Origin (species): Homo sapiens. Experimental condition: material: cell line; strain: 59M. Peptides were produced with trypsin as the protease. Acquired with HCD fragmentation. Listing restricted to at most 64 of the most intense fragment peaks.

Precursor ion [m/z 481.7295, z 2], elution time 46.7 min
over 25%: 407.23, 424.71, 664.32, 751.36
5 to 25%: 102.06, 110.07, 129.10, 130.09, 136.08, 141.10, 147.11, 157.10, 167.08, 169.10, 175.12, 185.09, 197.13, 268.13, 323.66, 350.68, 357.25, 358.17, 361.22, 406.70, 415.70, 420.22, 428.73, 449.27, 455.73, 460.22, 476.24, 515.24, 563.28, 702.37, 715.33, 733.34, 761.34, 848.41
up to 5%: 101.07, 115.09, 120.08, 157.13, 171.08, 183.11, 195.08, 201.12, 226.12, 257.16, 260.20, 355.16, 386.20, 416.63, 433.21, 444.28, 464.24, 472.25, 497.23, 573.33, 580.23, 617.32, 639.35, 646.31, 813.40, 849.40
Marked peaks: 175.12: y1 | 361.22: y3 | 476.24: y4 | 563.28: y5 | 664.32: y6 | 751.36: y7 | 848.41: y8 | 424.71: y8^2 | 257.16: y2-17 | 646.31: y6-18 | 323.66: y6-18^2 | 733.34: y7-18 | 415.70: y8-18^2 | 157.10: int. PS-28 | 167.08: int. PS-18 | 185.09: int. PS
Proposed peptide: (+43.01)-APSTSDSVR
Match probability: 99%
Competing matches: none in contention
Chemical formula: C37H63N13O17
Matched intensity: 49%
Protein match: Transcription elongation factor A protein 1 (TCEA1, P23193)
Location: 133-141
Taxon: Homo sapiens
Residues the ladder does not order: S7-V8